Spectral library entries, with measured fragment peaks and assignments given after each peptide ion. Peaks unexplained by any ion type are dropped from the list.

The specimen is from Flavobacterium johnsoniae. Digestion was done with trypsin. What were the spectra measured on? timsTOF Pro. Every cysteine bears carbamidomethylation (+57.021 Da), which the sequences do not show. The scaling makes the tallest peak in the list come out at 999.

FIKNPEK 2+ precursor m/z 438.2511
292.169|86 b5-NH3(2+), 355.192|117 y3-H2O, 373.208|479 y3, 469.240|162 y4-H2O, 470.224|79 y4-NH3
485.290|76 b4-H2O, 487.248|465 y4, 503.296|322 b4, 582.332|78 b5-H2O, 598.317|101 y5-NH3
615.346|999 y5, 728.435|84 y6, 875.503|401 parent
Reliability: good, 95%

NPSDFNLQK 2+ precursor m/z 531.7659
275.169|93 y2, 281.121|135 b3-H2O, 414.167|96 b4, 523.258|179 parent-NH3(2+), 561.239|152 b5
649.370|166 y5, 764.385|321 y6, 851.431|562 y7, 948.478|999 y8
Reliability: firm, 99%